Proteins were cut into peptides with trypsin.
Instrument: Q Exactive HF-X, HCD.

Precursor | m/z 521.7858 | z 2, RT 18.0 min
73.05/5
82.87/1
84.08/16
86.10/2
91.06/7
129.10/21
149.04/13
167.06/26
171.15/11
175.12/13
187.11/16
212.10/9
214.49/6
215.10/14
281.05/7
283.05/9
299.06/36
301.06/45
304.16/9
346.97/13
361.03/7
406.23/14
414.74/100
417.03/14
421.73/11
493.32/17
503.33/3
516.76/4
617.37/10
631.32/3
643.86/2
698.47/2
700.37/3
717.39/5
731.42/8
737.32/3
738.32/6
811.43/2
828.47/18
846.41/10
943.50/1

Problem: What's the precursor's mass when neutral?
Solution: 1041.557 Da, which is the difference m/z − 1.00728 multiplied by 2.

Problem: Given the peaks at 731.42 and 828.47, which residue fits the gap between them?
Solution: Delta = 97.05; match: proline (P) (residue mass 97.05).

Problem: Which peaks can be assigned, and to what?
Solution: y7²⁺ at 414.74 | y1-H2O at 129.10 | y7 at 828.47 | imm. K-NH3 at 84.08 | a2 at 187.11 | b2 at 215.10 | y7-NH3²⁺ at 406.23 | y5 at 617.37 | y6 at 731.42 | y4 at 503.33 | y7-NH3 at 811.43 | y8 at 943.50

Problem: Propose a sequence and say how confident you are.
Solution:
#1 VDPNNTVRK (very strong, 99%)

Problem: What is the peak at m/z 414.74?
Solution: The signal at m/z 414.74 is annotated y7²⁺: the last 7 residues (PNNTVRK), charge 2+.